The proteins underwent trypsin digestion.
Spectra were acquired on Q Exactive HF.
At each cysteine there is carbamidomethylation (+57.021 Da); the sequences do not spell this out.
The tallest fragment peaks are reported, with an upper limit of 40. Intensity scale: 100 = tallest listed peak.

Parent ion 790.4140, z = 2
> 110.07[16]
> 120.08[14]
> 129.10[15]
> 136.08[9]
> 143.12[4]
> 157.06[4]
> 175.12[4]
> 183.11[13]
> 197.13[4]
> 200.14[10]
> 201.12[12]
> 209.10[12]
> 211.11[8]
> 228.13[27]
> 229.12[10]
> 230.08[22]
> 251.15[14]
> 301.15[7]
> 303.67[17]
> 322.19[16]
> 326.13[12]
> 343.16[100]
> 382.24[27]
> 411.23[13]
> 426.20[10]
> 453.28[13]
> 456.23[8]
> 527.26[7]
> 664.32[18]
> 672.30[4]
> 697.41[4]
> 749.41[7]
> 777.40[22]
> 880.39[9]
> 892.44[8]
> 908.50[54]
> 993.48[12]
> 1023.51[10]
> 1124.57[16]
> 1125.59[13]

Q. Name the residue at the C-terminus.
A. Residue: leucine or isoleucine (L/I).

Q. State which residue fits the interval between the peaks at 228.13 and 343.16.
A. Delta = 115.03; match: aspartate (D) (residue mass 115.03).

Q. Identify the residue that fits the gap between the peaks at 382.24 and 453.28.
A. The residue mass of alanine (A) is 71.04, which matches the gap of 71.04.

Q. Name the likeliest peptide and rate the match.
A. INDLTDPNMLAHLL
Estimated confidence: 0.99
Not ruled out: none found

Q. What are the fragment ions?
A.
- b3, 343.16
- y8, 908.50
- b2, 228.13
- y3, 382.24
- int ND, 230.08
- int PNMLAH, 664.32
- imm. H, 110.07
- int LAH, 322.19
- y10, 1124.57
- int HL, 251.15
- y4, 453.28
- b3-NH3, 326.13
- int DL-CO, 201.12
- int AH, 209.10
- int DL, 229.12
- a2, 200.14
- b2-NH3, 211.11
- int PNMLA, 527.26
- y6, 697.41

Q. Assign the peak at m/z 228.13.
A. mz=228.13; ion=b2; description=the first 2 residues (IN), charge 1+